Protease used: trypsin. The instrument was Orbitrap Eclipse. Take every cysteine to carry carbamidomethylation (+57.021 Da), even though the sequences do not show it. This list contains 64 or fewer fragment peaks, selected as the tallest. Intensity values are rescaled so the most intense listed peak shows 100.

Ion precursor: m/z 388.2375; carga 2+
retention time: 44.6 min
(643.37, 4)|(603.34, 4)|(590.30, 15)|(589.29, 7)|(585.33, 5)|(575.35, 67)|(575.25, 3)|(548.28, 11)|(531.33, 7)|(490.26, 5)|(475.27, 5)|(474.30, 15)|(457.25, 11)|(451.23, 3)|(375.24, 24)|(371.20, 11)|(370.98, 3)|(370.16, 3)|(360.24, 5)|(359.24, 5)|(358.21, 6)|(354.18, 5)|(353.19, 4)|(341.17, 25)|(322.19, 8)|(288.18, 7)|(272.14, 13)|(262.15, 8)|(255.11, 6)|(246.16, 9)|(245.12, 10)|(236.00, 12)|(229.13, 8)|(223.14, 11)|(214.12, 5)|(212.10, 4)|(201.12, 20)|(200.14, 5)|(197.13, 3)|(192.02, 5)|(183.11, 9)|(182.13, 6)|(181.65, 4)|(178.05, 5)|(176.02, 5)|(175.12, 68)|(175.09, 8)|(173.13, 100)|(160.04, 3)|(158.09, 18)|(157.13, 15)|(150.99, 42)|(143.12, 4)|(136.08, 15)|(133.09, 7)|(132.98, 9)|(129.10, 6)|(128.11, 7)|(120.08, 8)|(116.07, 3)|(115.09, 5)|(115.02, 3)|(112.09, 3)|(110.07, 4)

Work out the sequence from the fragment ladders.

The uncharged mass of the precursor at m/z 388.2375 (2+) is 774.460 Da.

y ladder as read from the C-terminus, with water plus a proton (19.018) as the base:
y1 175.12: +156.10 = R
y2 262.15: +87.03 = S
y3 375.24: +113.09 = L/I
y4 474.30: +99.06 = V
y5 575.35: +101.05 = T
End of the y ladder to MH+: 200.12 = possibly L/I + S, or T + V

What the steps support is [200.12]TVLSR; they leave the rest open. I and L are not distinguished.

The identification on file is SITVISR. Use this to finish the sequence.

The gap of 200.12 is SI, calculated 200.116.
The peptide's calculated mass is 774.460 Da.

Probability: 95%
Fragment assignments: R-NH3 immonium at 112.09 | y1-NH3 at 158.09 | a2 at 173.13 | y1 at 175.12 | b2-H2O at 183.11 | b2 at 201.12 | y2-NH3 at 245.12 | y2 at 262.15 | y5++ at 288.18 | y3-NH3 at 358.21 | y3 at 375.24 | y4 at 474.30 | y5 at 575.35